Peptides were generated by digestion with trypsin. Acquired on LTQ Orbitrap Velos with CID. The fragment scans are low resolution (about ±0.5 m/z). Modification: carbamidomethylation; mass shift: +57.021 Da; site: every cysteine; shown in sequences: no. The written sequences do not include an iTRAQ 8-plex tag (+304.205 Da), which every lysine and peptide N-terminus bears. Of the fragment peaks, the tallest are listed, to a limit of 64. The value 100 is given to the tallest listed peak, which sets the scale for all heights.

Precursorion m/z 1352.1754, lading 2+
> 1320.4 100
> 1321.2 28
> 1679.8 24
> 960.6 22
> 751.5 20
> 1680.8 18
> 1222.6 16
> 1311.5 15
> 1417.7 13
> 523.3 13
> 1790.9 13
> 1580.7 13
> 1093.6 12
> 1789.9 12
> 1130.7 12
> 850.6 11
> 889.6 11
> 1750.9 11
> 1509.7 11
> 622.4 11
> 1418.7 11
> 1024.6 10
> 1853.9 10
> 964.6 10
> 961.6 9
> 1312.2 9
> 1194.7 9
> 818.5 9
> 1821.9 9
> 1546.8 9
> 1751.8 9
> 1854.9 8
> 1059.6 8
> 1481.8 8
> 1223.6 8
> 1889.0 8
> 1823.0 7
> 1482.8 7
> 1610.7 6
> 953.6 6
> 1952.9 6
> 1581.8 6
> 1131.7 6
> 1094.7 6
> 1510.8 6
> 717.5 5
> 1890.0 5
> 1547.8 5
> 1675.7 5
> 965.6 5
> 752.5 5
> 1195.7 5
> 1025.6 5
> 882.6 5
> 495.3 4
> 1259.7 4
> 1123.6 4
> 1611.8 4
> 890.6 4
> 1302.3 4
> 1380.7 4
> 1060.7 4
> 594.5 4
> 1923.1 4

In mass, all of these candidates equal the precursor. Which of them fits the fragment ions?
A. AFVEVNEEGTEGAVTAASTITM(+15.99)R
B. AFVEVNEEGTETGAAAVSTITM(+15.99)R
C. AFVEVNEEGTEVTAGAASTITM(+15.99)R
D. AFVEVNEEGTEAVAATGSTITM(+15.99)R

Final answer: D, AFVEVNEEGTEAVAATGSTITM(+15.99)R.

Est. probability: 99%
Interpreted peaks:
495.3,a2
523.3,b2
594.5,a3
622.4,b3
751.5,b4
752.5,b4 13C
850.6,b5
882.6,y8
953.6,y9
964.6,b6
965.6,b6 13C
1024.6,y10
1025.6,y10 13C
1093.6,b7
1094.7,b7 13C
1123.6,y11
1194.7,y12 or a8
1222.6,b8
1223.6,b8 13C
1380.7,b10
1481.8,y15
1482.8,y15 13C
1509.7,b11
1510.8,b11 13C
1580.7,b12
1581.8,b12 13C
1610.7,y16
1611.8,y16 13C
1679.8,b13
1680.8,b13 13C
1750.9,b14
1751.8,b14 13C
1821.9,b15
1823.0,b15 13C
1853.9,y18
1854.9,y18 13C
1923.1,b16
1952.9,y19